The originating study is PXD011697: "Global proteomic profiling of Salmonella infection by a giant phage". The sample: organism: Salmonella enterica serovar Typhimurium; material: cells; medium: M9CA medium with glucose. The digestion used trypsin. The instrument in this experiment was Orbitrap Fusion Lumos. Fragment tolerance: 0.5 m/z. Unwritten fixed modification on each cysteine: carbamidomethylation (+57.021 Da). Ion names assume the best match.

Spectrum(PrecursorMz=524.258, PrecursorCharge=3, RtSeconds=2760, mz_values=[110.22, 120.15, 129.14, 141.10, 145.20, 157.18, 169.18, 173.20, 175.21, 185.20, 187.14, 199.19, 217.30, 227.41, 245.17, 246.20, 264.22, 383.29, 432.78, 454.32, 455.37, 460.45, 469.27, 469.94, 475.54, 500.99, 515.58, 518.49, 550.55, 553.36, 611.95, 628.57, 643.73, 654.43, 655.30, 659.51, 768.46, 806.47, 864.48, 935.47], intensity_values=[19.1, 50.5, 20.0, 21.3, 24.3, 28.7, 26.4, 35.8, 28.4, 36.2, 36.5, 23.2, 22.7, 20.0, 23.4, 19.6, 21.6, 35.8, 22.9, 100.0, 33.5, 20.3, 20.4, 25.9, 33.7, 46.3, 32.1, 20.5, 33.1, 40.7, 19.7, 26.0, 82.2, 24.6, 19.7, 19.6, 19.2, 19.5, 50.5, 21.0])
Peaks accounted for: immonium H = 110.22 | immonium F = 120.15 | y1-H2O = 157.18 | y1 = 175.21 | b2 = 245.17 | y2 = 246.20 | y3 = 383.29 | y4 = 454.32 | y4 isotope = 455.37 | y14+++ = 475.54 | b10-H2O++ = 500.99 | prec-H2O+++ = 518.49 | b11-H2O++ = 550.55 | y5 = 553.36 | y12++ = 628.57 | y6 = 654.43 | y7 = 768.46
Leading candidate: FPATEN[Deamidated]AANTVAHAR (good)
Elemental formula: C67H103N21O23
Calculated mass: 1569.7536 Da
Bond coverage: 10 of 14
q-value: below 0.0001